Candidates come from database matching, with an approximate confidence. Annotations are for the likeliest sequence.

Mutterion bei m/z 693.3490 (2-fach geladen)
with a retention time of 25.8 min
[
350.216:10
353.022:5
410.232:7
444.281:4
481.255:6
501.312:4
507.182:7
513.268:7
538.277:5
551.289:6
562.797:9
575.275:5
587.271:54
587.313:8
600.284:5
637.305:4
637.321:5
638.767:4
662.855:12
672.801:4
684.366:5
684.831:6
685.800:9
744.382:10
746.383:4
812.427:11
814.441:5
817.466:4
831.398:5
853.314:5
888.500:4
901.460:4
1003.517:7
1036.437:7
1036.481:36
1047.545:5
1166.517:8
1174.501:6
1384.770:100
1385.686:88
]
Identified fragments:
744.382 y6
1036.481 y8 +YE
587.271 y9²⁺ +H
350.216 b3 +LVH
812.427 b7
684.831 p-NH3²⁺
1385.686 p
Peptide call: LVHYEGLFHDR (90%)
Molecular formula: C64H92N18O17; Precursor error: -3.8 ppm; Explained intensity: 43%; Bond coverage: 4 of 10; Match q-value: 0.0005

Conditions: Digestion: trypsin.